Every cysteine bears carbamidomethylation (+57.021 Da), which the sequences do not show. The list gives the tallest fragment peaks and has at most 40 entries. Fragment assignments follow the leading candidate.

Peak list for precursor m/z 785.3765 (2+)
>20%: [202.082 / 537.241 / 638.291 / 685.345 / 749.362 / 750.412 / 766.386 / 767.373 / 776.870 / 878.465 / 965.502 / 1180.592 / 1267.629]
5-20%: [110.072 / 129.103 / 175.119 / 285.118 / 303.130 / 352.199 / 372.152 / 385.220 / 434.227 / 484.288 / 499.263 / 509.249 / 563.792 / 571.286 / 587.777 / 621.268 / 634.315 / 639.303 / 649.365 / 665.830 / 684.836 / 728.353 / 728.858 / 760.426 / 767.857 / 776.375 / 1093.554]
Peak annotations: precursor-NH3++ 776.870 | y9 965.502 | b2 202.082 | y12 1267.629 | y11 1180.592 | y8 878.465 | y7 750.412 | precursor-H2O++ 776.375 | b3-H2O 285.118 | y6 649.365 | y14++ isotope 728.858 | y12++ 634.315 | y13++ 684.836 | b4-H2O 372.152 | y10 1093.554 | y14++ 728.353 | b3 303.130 | y1-H2O 129.103
Sequence: NSTSSQSQTSTASRK
P(correct): 99%
Chemical formula: C59H104N22O28 | Error: -0.4 ppm | From protein: Pre-mRNA 3'-end-processing factor FIP1 (FIP1L1, Q6UN15) | Residues: 273-287 | Organism: Homo sapiens | Neutral mass: 1568.738 Da | Residues whose order the peaks leave open: S10-K15

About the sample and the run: The biological material was derived from Homo sapiens. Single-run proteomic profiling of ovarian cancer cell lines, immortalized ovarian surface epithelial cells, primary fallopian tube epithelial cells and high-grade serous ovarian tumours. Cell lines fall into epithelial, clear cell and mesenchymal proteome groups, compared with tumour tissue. Conditions of this sample: material: cell line; strain: SKOV3IP1. The sample was digested using trypsin. Fragmentation by HCD.